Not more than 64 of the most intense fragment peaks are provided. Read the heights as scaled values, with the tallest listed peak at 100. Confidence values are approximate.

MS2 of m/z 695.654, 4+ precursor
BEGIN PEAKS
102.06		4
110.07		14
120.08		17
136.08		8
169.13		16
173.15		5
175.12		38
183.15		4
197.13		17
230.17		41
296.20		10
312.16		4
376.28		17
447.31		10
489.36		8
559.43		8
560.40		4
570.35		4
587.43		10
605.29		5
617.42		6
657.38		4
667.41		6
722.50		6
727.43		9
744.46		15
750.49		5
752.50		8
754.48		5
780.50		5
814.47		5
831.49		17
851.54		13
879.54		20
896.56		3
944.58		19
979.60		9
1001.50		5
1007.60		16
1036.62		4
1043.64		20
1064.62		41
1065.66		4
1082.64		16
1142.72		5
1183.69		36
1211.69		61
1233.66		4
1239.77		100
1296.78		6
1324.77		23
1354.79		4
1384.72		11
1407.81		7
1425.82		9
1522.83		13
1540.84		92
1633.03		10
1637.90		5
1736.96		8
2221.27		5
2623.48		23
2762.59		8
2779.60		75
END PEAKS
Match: [+229.1629]-K[+229.1629]YEQGFITDPVVLSPK[+229.1629]DR (prob. 99%)
Chemical formula: C119[13C]12H210N27[15N]3O35
From protein: Inosine-5'-monophosphate dehydrogenase 2 (IMPDH2, P12268)
Residues: 109-126
Assignments: y9 at 1239.77, b9 at 1540.84, precursor at 2779.60, b6 at 1211.69, b5 at 1064.62, tag ion at 230.17, y1 at 175.12, a6 at 1183.69, b7 at 1324.77, b3 at 879.54, y7 at 1043.64, y6 at 944.58, y5 at 831.49, int. PV at 197.13, imm. F at 120.08, int. PV-CO at 169.13, b4 at 1007.60, y4 at 744.46, a3 at 851.54, b9-H2O at 1522.83, b1 at 587.43, int. PVV at 296.20, b8 at 1425.82, y4-NH3 at 727.43, a4 at 979.60, imm. Y at 136.08, b11 at 1736.96, a1 at 559.43, b8-H2O at 1407.81, a2 at 722.50, a7 at 1296.78, b10 at 1637.90, b2 at 750.49, y5-NH3 at 814.47, y8 at 1142.72, imm. E at 102.06, int. SPK[+229.1629]D at 657.38, int. DPV at 312.16, y10 at 1354.79, a5 at 1036.62, int. PK[+229.1629]D at 570.35

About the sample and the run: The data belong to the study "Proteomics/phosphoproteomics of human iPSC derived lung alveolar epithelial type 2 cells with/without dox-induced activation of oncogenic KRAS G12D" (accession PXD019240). organism=Homo sapiens. The protein sample was treated with trypsin for digestion. Data were collected on Q Exactive HF-X. Fragment peaks have been charge-reduced to 1+ wherever their charge could be determined.